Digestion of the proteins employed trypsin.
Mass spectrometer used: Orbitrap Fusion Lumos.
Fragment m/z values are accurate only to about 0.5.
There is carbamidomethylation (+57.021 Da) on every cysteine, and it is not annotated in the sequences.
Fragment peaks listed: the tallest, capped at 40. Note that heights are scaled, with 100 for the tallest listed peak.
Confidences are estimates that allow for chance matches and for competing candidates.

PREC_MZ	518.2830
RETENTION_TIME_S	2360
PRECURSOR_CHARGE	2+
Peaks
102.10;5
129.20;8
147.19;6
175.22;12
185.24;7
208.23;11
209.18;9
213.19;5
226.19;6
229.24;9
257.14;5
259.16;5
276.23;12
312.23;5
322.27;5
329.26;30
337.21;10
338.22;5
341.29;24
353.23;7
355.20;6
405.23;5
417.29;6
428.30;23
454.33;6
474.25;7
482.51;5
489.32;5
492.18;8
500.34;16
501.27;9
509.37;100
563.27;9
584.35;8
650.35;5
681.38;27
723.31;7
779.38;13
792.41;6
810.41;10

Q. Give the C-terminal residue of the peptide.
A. Arginine, R.

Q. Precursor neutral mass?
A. 1034.551 Da, the result of (m/z minus 1.00728) times 2.

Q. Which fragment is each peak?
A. 175.22: y1 | 208.23: b2-H2O | 226.19: b2 | 312.23: y3-NH3 | 329.26: y3 | 337.21: b3-H2O | 341.29: y7^2 | 355.20: b3 | 428.30: y4 | 454.33: y9^2 | 492.18: b5-NH3 | 584.35: y6 | 681.38: y7 | 792.41: y8-H2O | 810.41: y8

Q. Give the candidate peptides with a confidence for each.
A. QPEPGVVPGR
Conf.: confident, 99%

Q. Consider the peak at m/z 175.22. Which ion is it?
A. You are looking at y1 at m/z 175.22, which corresponds to the last residue (R), charge 1+.

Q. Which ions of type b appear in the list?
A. b2 and b3.

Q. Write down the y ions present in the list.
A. y1, y3, y4, y6, y7, y8 and y9.